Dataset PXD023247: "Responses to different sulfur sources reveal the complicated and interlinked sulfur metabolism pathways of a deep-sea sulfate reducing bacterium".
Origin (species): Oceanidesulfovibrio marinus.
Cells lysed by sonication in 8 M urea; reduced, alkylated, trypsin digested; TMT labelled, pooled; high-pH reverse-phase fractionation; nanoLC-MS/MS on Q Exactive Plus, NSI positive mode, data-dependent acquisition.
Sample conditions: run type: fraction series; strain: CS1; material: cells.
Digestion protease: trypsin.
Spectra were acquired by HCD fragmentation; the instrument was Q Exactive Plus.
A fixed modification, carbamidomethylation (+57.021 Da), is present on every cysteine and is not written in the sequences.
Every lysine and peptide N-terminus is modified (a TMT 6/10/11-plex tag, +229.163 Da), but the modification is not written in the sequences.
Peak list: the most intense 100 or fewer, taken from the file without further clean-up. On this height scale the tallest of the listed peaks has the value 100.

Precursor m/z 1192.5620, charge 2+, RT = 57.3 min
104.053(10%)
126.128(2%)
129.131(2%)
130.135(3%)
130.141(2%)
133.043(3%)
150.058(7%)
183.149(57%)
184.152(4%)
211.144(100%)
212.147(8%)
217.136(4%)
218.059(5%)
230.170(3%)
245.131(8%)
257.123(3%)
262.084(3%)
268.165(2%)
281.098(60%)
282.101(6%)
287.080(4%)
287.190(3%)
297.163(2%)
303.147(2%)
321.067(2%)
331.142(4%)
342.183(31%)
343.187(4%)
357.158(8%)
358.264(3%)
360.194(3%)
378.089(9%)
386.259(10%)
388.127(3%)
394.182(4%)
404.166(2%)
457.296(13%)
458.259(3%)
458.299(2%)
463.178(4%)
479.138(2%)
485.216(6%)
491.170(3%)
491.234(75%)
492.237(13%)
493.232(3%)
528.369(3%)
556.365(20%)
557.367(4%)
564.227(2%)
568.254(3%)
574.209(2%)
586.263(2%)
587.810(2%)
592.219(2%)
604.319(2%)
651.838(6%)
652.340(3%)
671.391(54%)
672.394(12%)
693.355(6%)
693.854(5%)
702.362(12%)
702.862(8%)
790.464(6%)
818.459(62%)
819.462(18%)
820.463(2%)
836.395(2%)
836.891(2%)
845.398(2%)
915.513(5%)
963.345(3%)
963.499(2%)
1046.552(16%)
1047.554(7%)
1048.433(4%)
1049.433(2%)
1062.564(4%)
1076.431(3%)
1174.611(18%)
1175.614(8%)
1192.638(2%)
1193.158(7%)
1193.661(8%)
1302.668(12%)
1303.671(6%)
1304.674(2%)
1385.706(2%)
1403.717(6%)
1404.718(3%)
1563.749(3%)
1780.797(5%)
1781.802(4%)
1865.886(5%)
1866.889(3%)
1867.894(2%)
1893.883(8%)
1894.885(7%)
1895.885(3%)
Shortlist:
- GVAVDFPMQQTCCGLPLMM: 99%
Modified residues: only the fixed ones
Formula: C99[13C]4H167N24[15N]O29S5
Mass error: +1.0 ppm
Share of listed intensity explained: 87%
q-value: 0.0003
Specificity: one end was not made by the enzyme
Residues the ladder does not order: C13-G14
What each peak is: imm M (104.053); tag reporter (126.128); tag reporter (129.131); tag reporter (130.135); tag reporter (130.141); imm C(cam) (133.043); y1 (150.058); internal LP-CO (183.149); internal LP-CO M+1 (184.152); internal LP (211.144); internal LP M+1 (212.147); internal LM-CO (217.136); internal CG (218.059); cleaved tag (230.170); internal LM (245.131); internal QQ (257.123); internal TC (262.084); internal GLP (268.165); y2 (281.098); y2 M+1 (282.101); b1 (287.190); internal CC (321.067); internal CGL (331.142); internal PLM (342.183); internal PLM M+1 (343.187); internal PMQ (357.158); a2 (358.264); internal CCG (378.089); b2 (386.259); y3 (394.182); b3 (457.296); b3 M+1 (458.299); internal TCCG (479.138); internal PMQQ (485.216); internal CCGL (491.170); y4 (491.234); y4 M+1 (492.237); a4 (528.369); b4 (556.365); b4 M+1 (557.367); internal PMQQT (586.263); y5 (604.319); b5 (671.391); b5 M+1 (672.394); a6 (790.464); b6 (818.459); b6 M+1 (819.462); b6 M+2 (820.463); b7 (915.513); b8 (1046.552); b8 M+1 (1047.554); b9 (1174.611); b9 M+1 (1175.614); b10 (1302.668); b10 M+1 (1303.671); b10 M+2 (1304.674); b11-H2O (1385.706); b11 (1403.717); b11 M+1 (1404.718); b12 (1563.749); b14 (1780.797); b14 M+1 (1781.802); a15 (1865.886); a15 M+1 (1866.889); a15 M+2 (1867.894); b15 (1893.883); b15 M+1 (1894.885); b15 M+2 (1895.885)